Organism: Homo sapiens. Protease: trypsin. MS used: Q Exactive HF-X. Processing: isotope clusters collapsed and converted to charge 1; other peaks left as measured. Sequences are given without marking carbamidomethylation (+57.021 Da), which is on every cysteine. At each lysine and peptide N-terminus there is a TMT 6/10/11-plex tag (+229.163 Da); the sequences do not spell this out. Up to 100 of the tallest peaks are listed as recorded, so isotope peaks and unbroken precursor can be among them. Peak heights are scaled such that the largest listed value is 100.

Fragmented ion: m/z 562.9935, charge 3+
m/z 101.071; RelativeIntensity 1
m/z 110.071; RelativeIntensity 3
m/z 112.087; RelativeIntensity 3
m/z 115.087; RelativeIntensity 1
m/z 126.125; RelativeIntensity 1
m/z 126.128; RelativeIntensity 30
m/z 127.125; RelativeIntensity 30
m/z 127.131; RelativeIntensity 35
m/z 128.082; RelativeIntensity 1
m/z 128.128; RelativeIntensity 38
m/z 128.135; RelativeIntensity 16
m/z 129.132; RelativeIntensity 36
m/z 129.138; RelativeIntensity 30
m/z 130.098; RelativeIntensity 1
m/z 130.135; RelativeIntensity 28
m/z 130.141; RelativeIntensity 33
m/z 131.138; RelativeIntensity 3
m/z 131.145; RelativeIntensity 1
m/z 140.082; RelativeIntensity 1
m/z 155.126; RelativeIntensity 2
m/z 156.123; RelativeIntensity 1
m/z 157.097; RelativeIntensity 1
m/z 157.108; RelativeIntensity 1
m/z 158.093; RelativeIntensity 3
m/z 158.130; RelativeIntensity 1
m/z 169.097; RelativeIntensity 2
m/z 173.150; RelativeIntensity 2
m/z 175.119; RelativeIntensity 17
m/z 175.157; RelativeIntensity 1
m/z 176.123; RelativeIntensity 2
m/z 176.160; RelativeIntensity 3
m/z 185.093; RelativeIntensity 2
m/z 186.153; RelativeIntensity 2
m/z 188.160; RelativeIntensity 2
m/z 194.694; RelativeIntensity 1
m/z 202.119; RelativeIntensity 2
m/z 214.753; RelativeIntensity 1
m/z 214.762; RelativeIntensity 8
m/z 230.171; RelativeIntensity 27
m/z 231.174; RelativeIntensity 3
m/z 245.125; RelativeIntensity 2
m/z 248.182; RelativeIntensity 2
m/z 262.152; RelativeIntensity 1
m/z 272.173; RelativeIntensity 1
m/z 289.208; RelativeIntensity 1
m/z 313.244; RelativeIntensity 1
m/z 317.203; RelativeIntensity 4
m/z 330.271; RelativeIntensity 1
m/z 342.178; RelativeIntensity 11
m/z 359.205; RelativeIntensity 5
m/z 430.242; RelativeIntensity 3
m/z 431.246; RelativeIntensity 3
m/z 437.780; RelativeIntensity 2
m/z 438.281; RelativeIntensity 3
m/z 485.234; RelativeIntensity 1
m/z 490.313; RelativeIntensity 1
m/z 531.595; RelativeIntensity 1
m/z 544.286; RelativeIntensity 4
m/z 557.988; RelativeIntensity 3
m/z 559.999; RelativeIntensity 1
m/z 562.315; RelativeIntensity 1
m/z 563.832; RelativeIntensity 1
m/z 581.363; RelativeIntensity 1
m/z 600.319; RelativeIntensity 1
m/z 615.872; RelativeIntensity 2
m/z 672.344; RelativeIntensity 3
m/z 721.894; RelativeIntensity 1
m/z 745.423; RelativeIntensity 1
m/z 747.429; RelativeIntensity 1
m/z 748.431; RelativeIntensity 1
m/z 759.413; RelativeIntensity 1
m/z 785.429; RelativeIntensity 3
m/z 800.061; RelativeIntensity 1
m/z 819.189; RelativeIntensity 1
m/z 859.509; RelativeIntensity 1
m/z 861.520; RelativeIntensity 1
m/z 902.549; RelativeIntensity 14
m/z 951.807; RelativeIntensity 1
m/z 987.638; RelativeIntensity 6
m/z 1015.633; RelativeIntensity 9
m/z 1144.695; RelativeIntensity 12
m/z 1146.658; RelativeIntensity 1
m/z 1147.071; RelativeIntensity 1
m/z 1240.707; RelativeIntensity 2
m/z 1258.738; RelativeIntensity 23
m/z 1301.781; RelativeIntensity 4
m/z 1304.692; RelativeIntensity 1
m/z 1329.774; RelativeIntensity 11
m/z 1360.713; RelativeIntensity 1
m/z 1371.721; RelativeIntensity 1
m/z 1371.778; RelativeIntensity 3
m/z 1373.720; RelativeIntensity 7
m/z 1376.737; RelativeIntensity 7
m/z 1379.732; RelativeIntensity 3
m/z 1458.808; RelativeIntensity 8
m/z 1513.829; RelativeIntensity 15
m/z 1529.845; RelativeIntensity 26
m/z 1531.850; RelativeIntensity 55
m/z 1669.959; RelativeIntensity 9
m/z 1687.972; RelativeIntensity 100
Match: SNNKIQNAPSR
How sure: 99%
Mods: only the fixed ones
Backbone bonds with an ion: 9 of 10
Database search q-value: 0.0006
From protein: Lysine-specific demethylase 3A (KDM3A, Q9Y4C1)
Protein positions: 500-510
Precursor neutral mass: 1685.959 Da
Peak assignments: 128.128 reporter; 129.132 reporter; 127.131 reporter; 130.141 reporter; 127.125 reporter; 126.128 reporter; 129.138 reporter; 130.135 reporter; 230.171 whole tag; 175.119 y1; 128.135 reporter; 902.549 b4; 342.178 y3-17; 1015.633 b5; 987.638 a5; 359.205 y3; 317.203 b1; 544.286 y5; 672.344 y6; 785.429 y7; 112.087 imm(R-17); 431.246 b2; 231.174 whole tag isotope; 430.242 y4; 158.093 y1-17; 131.138 reporter; 1240.707 b7-17; 245.125 y2-17; 176.123 y1 isotope; 262.152 y2; 131.145 reporter; 101.071 imm(Q); 289.208 a1; 157.108 y1-18; 126.125 reporter